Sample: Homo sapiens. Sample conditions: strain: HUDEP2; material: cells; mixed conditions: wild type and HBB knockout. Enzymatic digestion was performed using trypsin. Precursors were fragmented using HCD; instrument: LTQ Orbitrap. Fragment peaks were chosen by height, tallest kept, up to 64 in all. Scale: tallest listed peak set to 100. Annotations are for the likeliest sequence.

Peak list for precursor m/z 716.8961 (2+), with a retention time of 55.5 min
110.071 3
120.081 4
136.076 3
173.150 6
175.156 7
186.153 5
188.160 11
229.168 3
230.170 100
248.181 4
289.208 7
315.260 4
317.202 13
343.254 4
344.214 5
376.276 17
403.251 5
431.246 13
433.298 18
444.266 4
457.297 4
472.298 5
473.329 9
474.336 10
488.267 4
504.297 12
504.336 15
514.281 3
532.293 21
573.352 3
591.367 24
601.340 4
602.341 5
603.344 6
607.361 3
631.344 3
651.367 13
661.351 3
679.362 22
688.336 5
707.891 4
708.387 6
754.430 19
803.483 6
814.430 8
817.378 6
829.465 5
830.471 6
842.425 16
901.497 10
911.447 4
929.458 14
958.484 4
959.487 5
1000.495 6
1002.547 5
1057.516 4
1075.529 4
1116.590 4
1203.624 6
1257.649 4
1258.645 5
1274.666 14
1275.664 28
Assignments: 376.276 -> y_1; 433.298 -> y_2; 504.336 -> y_3; 591.367 -> y_4; 754.430 -> y_5; 901.497 -> y_6; 1002.547 -> y_7; 1116.590 -> y_8; 317.202 -> b_1; 431.246 -> b_2; 532.293 -> b_3; 679.362 -> b_4; 842.425 -> b_5; 929.458 -> b_6; 1000.495 -> b_7; 1057.516 -> b_8; 573.352 -> y_4-H2O; 514.281 -> b_3-H2O; 661.351 -> b_4-H2O; 911.447 -> b_6-H2O; 289.208 -> a_1; 403.251 -> a_2; 504.297 -> a_3; 651.367 -> a_4; 814.430 -> a_5; 707.891 -> p-H2O++; 708.387 -> p-NH3++; 120.081 -> Imm-F; 136.076 -> Imm-Y; 230.170 -> tag ion
Peptide call: (tmt)-SNTFYSAGK(tmt)
ID confidence: very high, 99%
PTMs: a TMT 6/10/11-plex tag on the N-terminus and a TMT 6/10/11-plex tag on K9
Calculated monoisotopic mass: 1431.7764 Da
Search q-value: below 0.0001
Protein match: THO complex subunit 1 (THOC1, Q96FV9)
Organism: Homo sapiens
Stretches of unproven order: none